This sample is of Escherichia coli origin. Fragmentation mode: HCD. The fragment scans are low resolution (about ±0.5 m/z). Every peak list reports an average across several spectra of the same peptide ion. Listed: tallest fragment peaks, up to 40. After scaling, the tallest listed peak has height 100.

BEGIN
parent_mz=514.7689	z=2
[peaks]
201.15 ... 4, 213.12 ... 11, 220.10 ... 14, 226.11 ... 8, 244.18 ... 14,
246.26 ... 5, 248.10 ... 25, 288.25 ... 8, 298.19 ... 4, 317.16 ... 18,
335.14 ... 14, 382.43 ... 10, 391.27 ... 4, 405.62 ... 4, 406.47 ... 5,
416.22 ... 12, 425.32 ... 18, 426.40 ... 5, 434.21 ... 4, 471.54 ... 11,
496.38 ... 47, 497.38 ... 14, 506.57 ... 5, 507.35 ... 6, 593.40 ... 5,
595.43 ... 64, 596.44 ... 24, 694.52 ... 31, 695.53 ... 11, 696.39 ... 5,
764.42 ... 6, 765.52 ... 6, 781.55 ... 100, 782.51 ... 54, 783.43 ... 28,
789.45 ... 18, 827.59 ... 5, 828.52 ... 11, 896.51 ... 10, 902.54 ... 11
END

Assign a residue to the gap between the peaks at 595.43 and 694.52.
Gap of 99.09 observed, consistent with residue mass 99.07 for valine (V).

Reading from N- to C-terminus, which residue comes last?
Arginine, R.

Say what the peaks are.
781.55 [y7], 595.43 [y5], 782.51 [y7 iso1], 496.38 [y4], 694.52 [y6], 248.10 [b2], 596.44 [y5 iso1], 425.32 [y3], 317.16 [b3-H2O], 497.38 [y4 iso1], 335.14 [b3], 220.10 [a2], 416.22 [b4-H2O], 695.53 [y6 iso1], 471.54 [y8++], 382.43 [y7-H2O++], 288.25 [y2], 764.42 [y7-NH3], 426.40 [y3 iso1], 298.19 [y5++], 391.27 [y7++], 434.21 [b4]

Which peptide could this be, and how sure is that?
SC(+57.02)SVVAHIR (99%)

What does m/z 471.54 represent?
The signal at m/z 471.54 is annotated y8++: the last 8 residues (CSVVAHIR), charge 2+.

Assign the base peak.
Ion: y7. m/z: 781.55. Corresponds to the last 7 residues (SVVAHIR), charge 1+.

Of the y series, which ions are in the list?
y2, y3, y4, y5, y6, y7 and y8.